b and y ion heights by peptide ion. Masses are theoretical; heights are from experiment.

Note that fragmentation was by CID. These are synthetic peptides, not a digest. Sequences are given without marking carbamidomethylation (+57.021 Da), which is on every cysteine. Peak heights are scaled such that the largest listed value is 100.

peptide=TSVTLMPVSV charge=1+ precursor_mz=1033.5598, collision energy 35
(401.239 100%) [y4] (502.287 9%) [b5] (532.280 51%) [y5] (633.328 70%) [b6] (645.364 7%) [y6] (730.380 4%) [b7]
(746.412 10%) [y7] (829.449 33%) [b8] (845.480 6%) [y8] (916.481 32%) [b9]

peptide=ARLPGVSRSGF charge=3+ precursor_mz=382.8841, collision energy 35
(166.086 15%) [y1] (223.108 2%) [y2] (228.146 1%) [b2] (248.156 4%) [b5++] (277.140 39%) [y5++] (297.690 99%) [b6++]
(310.140 12%) [y3] (326.674 19%) [y6++] (341.230 19%) [b3] (355.185 2%) [y7++] (403.711 2%) [y8++] (419.256 31%) [b8++]
(460.253 2%) [y9++] (462.772 6%) [b9++] (466.241 7%) [y4] (491.283 29%) [b10++] (495.304 43%) [b5] (553.273 100%) [y5]
(594.372 20%) [b6] (652.341 2%) [y6] (709.363 2%) [y7]

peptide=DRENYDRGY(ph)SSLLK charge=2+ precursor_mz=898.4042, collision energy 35
(260.197 1%) [y2] (272.135 3%) [b2] (373.281 2%) [y3] (401.178 5%) [b3] (424.202 1%) [y7++] (460.313 2%) [y4]
(475.210 2%) [b7++] (502.252 2%) [y8++] (515.221 8%) [b4] (547.345 3%) [y5] (625.235 3%) [b9++] (641.297 1%) [y10++]
(668.751 2%) [b10++] (678.284 6%) [b5] (698.319 1%) [y11++] (712.267 1%) [b11++] (762.840 3%) [y12++] (768.809 25%) [b12++]
(790.375 6%) [y6] (793.311 50%) [b6] (825.351 74%) [b13++] (840.891 100%) [y13++] (847.396 6%) [y7] (949.412 3%) [b7]
(1003.497 30%) [y8] (1006.434 2%) [b8] (1118.524 2%) [y9] (1249.463 2%) [b9] (1281.588 2%) [y10] (1336.495 2%) [b10]
(1395.630 2%) [y11] (1524.673 1%) [y12] (1536.611 4%) [b12] (1649.696 1%) [b13]

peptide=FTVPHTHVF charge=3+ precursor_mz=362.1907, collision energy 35
(166.086 44%) [y1] (201.610 10%) [y3++] (249.123 26%) [b2] (265.155 16%) [y2] (291.655 6%) [b5++] (320.664 26%) [y5++]
(342.179 2%) [b6++] (348.192 8%) [b3] (369.190 50%) [y6++] (402.214 13%) [y3] (410.709 42%) [b7++] (418.724 100%) [y7++]
(445.245 3%) [b4] (460.243 47%) [b8++] (469.248 100%) [y8++] (503.261 6%) [y4] (640.320 2%) [y5] (737.373 18%) [y6]
(820.410 2%) [b7]